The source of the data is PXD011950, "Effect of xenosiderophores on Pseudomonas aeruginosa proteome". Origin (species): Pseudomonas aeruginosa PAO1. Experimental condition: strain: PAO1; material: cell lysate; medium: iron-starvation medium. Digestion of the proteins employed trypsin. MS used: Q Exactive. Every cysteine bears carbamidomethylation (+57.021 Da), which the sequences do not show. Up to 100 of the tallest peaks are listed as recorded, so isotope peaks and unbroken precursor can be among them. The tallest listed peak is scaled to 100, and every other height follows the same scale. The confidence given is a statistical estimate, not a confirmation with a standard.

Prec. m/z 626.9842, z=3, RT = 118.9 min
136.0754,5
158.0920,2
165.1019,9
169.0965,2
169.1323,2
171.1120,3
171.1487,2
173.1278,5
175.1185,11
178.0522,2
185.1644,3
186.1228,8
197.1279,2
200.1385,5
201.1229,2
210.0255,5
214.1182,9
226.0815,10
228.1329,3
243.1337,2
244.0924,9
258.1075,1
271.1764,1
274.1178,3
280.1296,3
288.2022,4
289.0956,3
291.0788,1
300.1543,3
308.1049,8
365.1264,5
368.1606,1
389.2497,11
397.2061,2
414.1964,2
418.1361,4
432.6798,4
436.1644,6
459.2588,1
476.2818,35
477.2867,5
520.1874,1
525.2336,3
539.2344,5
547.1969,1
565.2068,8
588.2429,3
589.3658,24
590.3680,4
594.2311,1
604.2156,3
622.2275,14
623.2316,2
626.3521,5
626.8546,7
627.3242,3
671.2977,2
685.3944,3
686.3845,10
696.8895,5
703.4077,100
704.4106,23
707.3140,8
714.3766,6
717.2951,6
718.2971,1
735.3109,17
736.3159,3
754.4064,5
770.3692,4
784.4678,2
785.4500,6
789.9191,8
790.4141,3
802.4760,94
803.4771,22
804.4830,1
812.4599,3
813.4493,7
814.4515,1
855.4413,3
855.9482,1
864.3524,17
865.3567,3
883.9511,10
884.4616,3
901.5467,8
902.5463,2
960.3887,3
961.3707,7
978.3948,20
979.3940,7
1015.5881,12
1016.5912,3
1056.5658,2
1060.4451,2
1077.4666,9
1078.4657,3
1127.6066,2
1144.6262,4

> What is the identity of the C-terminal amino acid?
Residue: arginine (R).

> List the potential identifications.
1. FCGAEGLENVVNLSTLR	99%

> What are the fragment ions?
ion	m/z
y1-NH3	158.0920
internal-GL	171.1120
internal-LS-CO	173.1278
y1	175.1185
y3-H2O++	186.1228
internal-NL-CO	200.1385
internal-LS	201.1229
internal-NV	214.1182
internal-EN-H2O	226.0815
internal-NL	228.1329
internal-LE	243.1337
internal-EN	244.0924
internal-GAE	258.1075
y2-NH3	271.1764
y2	288.2022
internal-CGA	289.0956
internal-EGL	300.1543
b2	308.1049
b3	365.1264
y3	389.2497
internal-GLEN	414.1964
internal-CGAE	418.1361
b4	436.1644
y4-NH3	459.2588
y4	476.2818
y4 iso1	477.2867
b5-H2O	547.1969
b5	565.2068
y5	589.3658
y5 iso1	590.3680
a6	594.2311
b6-H2O	604.2156
b6	622.2275
b6 iso1	623.2316
y6-H2O	685.3944
y6-NH3	686.3845
y6	703.4077
y6 iso1	704.4106
a7	707.3140
b7-H2O	717.2951
b7-H2O iso1	718.2971
b7	735.3109
b7 iso1	736.3159
y7-H2O	784.4678
y7-NH3	785.4500
y7	802.4760
y7 iso1	803.4771
y7 iso2	804.4830
b8	864.3524
b8 iso1	865.3567
y8	901.5467
y8 iso1	902.5463
b9-H2O	960.3887
b9-NH3	961.3707
b9	978.3948
b9 iso1	979.3940
y9	1015.5881
y9 iso1	1016.5912
b10-NH3	1060.4451
b10	1077.4666
b10 iso1	1078.4657
y10-NH3	1127.6066
y10	1144.6262

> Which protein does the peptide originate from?
Thiol peroxidase (tpx, P57668), residues 93 to 109.

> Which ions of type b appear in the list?
b2, b3, b4, b5, b6, b7, b8, b9 and b10.

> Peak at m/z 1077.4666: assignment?
Identity of m/z 1077.4666: b10 - the first 10 residues (FCGAEGLENV), charge 1+.

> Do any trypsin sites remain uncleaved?
It has none.